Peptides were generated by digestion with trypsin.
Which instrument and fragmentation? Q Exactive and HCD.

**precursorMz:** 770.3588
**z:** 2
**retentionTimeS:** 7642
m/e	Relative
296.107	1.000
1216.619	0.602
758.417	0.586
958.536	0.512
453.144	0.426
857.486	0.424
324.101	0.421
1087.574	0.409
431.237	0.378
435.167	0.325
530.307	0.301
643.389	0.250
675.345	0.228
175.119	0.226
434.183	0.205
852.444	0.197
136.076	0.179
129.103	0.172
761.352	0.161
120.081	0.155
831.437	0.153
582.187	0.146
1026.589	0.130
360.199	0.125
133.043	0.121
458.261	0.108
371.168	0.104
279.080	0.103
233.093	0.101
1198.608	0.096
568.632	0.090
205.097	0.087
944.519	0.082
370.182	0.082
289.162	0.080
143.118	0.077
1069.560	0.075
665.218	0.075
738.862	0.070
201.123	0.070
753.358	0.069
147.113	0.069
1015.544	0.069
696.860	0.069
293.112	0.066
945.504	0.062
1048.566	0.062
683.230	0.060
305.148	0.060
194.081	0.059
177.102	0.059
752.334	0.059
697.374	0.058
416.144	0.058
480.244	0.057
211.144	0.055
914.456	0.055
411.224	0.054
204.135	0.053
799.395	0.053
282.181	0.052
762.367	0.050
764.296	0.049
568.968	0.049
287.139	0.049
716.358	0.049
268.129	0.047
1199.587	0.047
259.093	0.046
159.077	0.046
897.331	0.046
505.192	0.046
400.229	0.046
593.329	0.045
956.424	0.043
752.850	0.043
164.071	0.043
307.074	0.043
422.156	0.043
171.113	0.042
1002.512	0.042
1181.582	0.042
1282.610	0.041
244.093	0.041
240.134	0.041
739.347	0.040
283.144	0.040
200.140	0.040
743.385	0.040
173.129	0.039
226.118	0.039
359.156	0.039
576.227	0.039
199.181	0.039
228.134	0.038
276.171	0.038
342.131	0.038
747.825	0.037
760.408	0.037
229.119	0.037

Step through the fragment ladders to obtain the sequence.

The precursor sits at m/z 770.3588 with charge 2+, so the neutral mass is 1538.703 Da.

y series, reading in from the C-terminus, initial value water plus a proton (19.018):
y1 175.119: +156.101 = R
y2 289.162: +114.043 = N
y3 360.199: +71.037 = A
y4 431.237: +71.038 = A
y5 530.307: +99.070 = V
y6 643.389: +113.082 = L/I
y7 758.417: +115.028 = D
y8 857.486: +99.069 = V
y9 958.536: +101.050 = T
y10 1087.574: +129.038 = E
y11 1216.619: +129.045 = E
From the last y ion up to MH+: 323.09 = a gap (could be C(+57.02) + Y, in either order)

Reading from the N-terminal end, the b series starts at a proton (1.007):
b2 324.101: +323.094 = a gap (could be C(+57.02) + Y, in either order)
b3 453.144: +129.043 = E
b4 582.187: +129.043 = E
b5 683.230: +101.043 = T
b7 897.331: +214.101 = a gap (could be D + V, in either order)

What the steps support is {323.094}EETVDLVAANR; they leave the rest open. L stands for leucine or isoleucine, which have the same mass.

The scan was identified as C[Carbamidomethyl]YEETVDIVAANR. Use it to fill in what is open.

C[Carbamidomethyl]Y accounts for the 323.094 gap (calc. 323.094).
Whole peptide: calculated 1538.704 Da, measured 1538.703.

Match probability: 0.99
Interpreted peaks: a1 133.04; Y immonium 136.08; int(VA-CO) 143.12; int(VA) 171.11; int(TV-CO) 173.13; y1 175.12; int(TV) 201.12; int(DI) 229.12; int(EE) 259.09; y2 289.16; int(YE) 293.11; a2 296.11; b2 324.10; y3 360.20; int(YEE) 422.16; y4 431.24; b3 453.14; y5 530.31; b4 582.19; y6 643.39; b5-H2O 665.22; b5 683.23; y7 758.42; p-H2O++ 761.35; b6-H2O 764.30; y8 857.49; b7 897.33; y9 958.54; y10-H2O 1069.56; y10 1087.57; y11-H2O 1198.61; y11-NH3 1199.59; y11 1216.62